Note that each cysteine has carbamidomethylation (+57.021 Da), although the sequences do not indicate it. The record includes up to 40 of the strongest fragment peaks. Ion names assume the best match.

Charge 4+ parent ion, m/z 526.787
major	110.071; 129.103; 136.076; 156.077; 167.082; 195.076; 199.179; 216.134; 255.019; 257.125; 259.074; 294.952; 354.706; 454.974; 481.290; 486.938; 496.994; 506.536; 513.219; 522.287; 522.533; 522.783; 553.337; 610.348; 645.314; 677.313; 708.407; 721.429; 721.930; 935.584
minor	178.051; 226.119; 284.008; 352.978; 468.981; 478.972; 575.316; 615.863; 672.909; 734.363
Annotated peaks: y1 +H = 156.077, y2 +T = 257.125, y6 = 708.407, y6(2+) = 354.706, y12(2+) = 672.909, y13(2+) +P = 721.429, y13(3+) = 481.290, y17(3+) = 610.348, y11-NH3(2+) = 615.863, b2-NH3 = 259.074, parent-H2O(4+) = 522.287, parent-NH3(4+) = 522.533, internal PQILT = 553.337, imm. H = 110.071, parent-NH3(4+) M+1 = 522.783, y13(2+) M+1 = 721.930
Potential peptides:
- QM(ox)GDSKPPQAIVKPQILTH (0.90)
Theoretical neutral mass: 2103.1147 Da
Intensity explained: 50%
Backbone bonds with an ion: 6 of 18
Protein match: Polyhomeotic-like protein 1 (PHC1, P78364)
Residues: 718-736

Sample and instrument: Origin (species): Homo sapiens. MS2 fragmentation method: HCD.